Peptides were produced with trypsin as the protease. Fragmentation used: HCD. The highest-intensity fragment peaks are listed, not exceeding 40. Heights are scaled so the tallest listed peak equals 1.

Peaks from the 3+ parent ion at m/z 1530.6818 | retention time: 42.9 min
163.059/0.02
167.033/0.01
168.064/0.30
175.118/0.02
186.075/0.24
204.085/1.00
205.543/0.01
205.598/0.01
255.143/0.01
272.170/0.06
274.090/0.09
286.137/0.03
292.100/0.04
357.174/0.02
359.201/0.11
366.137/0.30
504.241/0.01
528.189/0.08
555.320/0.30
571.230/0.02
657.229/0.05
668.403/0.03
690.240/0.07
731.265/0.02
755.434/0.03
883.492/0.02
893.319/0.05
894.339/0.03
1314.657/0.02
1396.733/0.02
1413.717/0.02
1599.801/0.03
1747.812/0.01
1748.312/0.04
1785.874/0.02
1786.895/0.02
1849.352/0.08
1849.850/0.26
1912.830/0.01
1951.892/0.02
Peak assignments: [(175.118, "y1 +R"), (272.170, "y2 +P"), (359.201, "y3 +S"), (555.320, "y5 +PV"), (668.403, "y6 +L"), (755.434, "y7 +S"), (883.492, "y8 +Q"), (1396.733, "y12"), (286.137, "b3 +DAV"), (357.174, "b4 +A"), (504.241, "b5 +F"), (255.143, "y2-NH3"), (168.064, "oxonium HexNAc-2H2O"), (186.075, "oxonium HexNAc-H2O"), (204.085, "oxonium HexNAc"), (366.137, "oxonium HexHexNAc"), (528.189, "oxonium Hex2HexNAc"), (1747.812, "Y0^2"), (1849.352, "Y1^2"), (571.230, "internal-PETQD"), (1748.312, "Y0^2 13C"), (1849.850, "Y1^2 13C")]
Candidates:
1. DAVAFTC(+57.02)EPETQDATYLWWVNNQSLPVSPR carrying about 1095 Da of N-glycan of unsettled composition - 90%